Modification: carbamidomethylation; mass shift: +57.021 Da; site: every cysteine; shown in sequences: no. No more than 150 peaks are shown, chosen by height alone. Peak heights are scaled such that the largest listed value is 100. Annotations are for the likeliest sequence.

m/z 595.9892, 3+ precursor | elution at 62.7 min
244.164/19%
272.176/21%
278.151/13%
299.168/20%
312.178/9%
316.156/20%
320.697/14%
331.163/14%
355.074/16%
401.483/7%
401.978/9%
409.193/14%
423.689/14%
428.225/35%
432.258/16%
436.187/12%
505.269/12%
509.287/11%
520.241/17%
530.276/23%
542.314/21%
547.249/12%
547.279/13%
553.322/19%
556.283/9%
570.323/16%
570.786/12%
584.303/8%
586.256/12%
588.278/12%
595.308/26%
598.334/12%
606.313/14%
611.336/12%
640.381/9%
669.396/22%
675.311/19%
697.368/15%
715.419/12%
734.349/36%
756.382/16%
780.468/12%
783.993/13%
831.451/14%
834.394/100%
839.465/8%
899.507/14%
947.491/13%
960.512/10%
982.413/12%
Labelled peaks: 432.26 = y4, 547.28 = y5 +D, 834.39 = y8 +TGE, 947.49 = y9 +I, 428.23 = b3 +IWQ, 640.38 = b5 +LV, 839.47 = b7 +QA, 409.19 = y8-NH3++, 272.18 = a2
Sequences that fit: {"IWQLVQAITGEDSAVR": "probable"}
Modified residues: none; Formula: C79H128N22O25; Theoretical neutral mass: 1784.9421 Da; Cleavages seen: 6 of 15; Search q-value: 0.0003; Residues the ladder does not order: I1-Q3, L4-V5, Q6-A7, T9-E11, S13-R16

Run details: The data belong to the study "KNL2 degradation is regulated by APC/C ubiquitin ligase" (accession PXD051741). Sampled organism(s): Arabidopsis thaliana. Sample details: extract: IgG bead affinity purification, in-gel tryptic digest. The enzyme used for digestion was trypsin. Instrument for these spectra: maXis.